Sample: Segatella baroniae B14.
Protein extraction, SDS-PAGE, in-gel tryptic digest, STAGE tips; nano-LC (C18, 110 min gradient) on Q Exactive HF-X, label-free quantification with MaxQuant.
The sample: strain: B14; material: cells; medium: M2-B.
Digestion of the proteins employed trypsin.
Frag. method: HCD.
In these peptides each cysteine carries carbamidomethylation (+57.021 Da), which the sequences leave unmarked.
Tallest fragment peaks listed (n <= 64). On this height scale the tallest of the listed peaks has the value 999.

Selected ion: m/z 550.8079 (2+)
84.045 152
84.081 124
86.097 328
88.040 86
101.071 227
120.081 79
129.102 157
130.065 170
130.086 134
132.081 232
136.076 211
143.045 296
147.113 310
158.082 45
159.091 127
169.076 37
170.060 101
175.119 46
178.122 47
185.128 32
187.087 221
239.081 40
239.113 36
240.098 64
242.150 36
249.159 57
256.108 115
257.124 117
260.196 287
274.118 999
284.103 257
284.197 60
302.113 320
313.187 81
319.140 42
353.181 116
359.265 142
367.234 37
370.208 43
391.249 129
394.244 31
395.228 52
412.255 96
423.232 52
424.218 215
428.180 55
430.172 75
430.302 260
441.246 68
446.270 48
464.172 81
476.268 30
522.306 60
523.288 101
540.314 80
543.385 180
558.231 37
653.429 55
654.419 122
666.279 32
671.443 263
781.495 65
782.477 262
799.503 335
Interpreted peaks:
84.045: imm. Q-NH3
84.081: imm. K-NH3
86.097: imm. L/I
88.040: a1
101.071: imm. Q
129.102: y1-H2O
130.086: y1-NH3
147.113: y1
159.091: imm. W
185.128: int(IA)
242.150: int(QI)
257.124: int(QQ)
260.196: y2
274.118: a2
284.103: b2-H2O
284.197: int(IAV)
302.113: b2
313.187: int(QIA)
359.265: y3
370.208: int(QQI)
412.255: int(QIAV)
430.172: b3
430.302: y4
441.246: int(QQIA)
543.385: y5
558.231: b4
654.419: y6-NH3
671.443: y6
782.477: y7-NH3
799.503: y7
First choice: DWQQIAVIK, confident
Modifications: none
Elemental formula: C51H81N13O14
Theoretical neutral mass: 1099.6026 Da
Matched intensity: 65%
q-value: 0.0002
Protein's organism: Segatella baroniae
Stretches of unproven order: D1-W2